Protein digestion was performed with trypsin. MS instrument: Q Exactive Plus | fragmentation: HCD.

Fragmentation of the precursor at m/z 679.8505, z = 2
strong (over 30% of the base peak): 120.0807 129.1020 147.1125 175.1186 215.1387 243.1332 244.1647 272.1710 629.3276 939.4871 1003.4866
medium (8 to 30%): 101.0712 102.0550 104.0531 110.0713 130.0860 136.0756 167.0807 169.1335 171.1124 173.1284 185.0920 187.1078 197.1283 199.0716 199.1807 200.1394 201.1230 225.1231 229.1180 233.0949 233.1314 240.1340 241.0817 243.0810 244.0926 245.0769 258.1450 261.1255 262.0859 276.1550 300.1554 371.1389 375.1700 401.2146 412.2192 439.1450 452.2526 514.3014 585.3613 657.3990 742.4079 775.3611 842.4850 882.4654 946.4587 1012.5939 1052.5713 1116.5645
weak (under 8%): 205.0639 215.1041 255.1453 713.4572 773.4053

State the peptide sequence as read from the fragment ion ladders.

Precursor: m/z 679.8505; charge: 2+; neutral mass: 1357.686 Da.

The y-ion series, read from the C-terminus, with a start of 19.018 (water plus a proton):
y1 175.1186: +156.1008 = R
y2 272.1710: +97.0524 = P
y3 401.2146: +129.0436 = E
y4 514.3014: +113.0868 = L/I
y5 629.3276: +115.0262 = D
y6 742.4079: +113.0803 = L/I
y8 946.4587: +204.0508 = a gap, perhaps G + M(+15.99)
y9 1003.4866: +57.0279 = G
y10 1116.5645: +113.0779 = L/I
Last y -> MH+ (whole peptide): 242.13 = a gap, perhaps E + L/I, or K + N

That gives [242.13]LG[204.0508]LDLEPR; these steps do not settle the rest. L = Leu or Ile.

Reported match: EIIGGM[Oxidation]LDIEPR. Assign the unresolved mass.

242.13: EI, 242.127 by calculation
204.0508: GM[Oxidation], 204.057 by calculation
Whole peptide: calculated 1357.691 Da, measured 1357.686.

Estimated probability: 99%
Labelled peaks: 102.0550 (a1+); 104.0531 (Imm-M); 171.1124 (internal IG); 175.1186 (y1+); 201.1230 (internal LD-CO); 205.0639 (internal GM[Oxidation]); 215.1387 (a2+); 225.1231 (b2-H2O+); 229.1180 (internal LD); 233.1314 (internal M[Oxidation]L-CO); 243.1332 (b2+); 255.1453 (y2-NH3+); 261.1255 (internal M[Oxidation]L); 262.0859 (internal GGM[Oxidation]); 272.1710 (y2+); 375.1700 (internal IGGM[Oxidation]); 401.2146 (y3+); 452.2526 (b5-H2O+); 514.3014 (y4+); 629.3276 (y5+); 742.4079 (y6+); 882.4654 (y8-CH4SO+); 939.4871 (y9-CH4SO+); 946.4587 (y8+); 1003.4866 (y9+); 1052.5713 (y10-CH4SO+); 1116.5645 (y10+)